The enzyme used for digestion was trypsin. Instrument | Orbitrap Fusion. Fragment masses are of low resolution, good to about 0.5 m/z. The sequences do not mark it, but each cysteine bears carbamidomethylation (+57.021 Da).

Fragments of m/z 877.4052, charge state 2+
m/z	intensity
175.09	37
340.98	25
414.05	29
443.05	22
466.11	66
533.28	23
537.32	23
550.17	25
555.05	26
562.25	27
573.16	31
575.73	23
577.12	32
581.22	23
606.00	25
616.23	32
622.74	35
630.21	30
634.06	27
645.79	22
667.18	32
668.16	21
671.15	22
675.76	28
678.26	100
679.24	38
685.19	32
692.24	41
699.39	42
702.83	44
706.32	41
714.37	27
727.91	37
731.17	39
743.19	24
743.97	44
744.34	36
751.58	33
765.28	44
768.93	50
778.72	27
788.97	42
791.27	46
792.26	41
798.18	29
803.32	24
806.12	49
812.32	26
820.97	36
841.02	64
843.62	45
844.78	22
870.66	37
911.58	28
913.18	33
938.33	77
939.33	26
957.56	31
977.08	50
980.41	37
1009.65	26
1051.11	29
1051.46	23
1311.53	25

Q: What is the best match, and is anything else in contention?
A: ENDTNELFIPDYQR (prob. 99%)

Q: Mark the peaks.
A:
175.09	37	y1
340.98	25	b3-18
414.05	29	n/a
443.05	22	b4-17
466.11	66	y3
533.28	23	n/a
537.32	23	n/a
550.17	25	n/a
555.05	26	n/a
562.25	27	n/a
573.16	31	n/a
575.73	23	n/a
577.12	32	n/a
581.22	23	y4
606.00	25	n/a
616.23	32	n/a
622.74	35	n/a
630.21	30	n/a
634.06	27	n/a
645.79	22	n/a
667.18	32	n/a
668.16	21	n/a
671.15	22	n/a
675.76	28	n/a
678.26	100	y5
679.24	38	y5 13C
685.19	32	b6-18
692.24	41	n/a
699.39	42	n/a
702.83	44	n/a
706.32	41	n/a
714.37	27	n/a
727.91	37	n/a
731.17	39	n/a
743.19	24	n/a
743.97	44	n/a
744.34	36	n/a
751.58	33	n/a
765.28	44	n/a
768.93	50	n/a
778.72	27	n/a
788.97	42	n/a
791.27	46	y6
792.26	41	n/a
798.18	29	b7-18
803.32	24	n/a
806.12	49	n/a
812.32	26	n/a
820.97	36	n/a
841.02	64	n/a
843.62	45	n/a
844.78	22	n/a
870.66	37	n/a
911.58	28	n/a
913.18	33	n/a
938.33	77	y7
939.33	26	y7 13C
957.56	31	n/a
977.08	50	n/a
980.41	37	n/a
1009.65	26	n/a
1051.11	29	n/a
1051.46	23	y8
1311.53	25	n/a

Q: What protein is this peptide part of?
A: GmrSD restriction endonucleases N-terminal domain-containing protein (Tery_4676, Q10VT2), residues 54 to 67.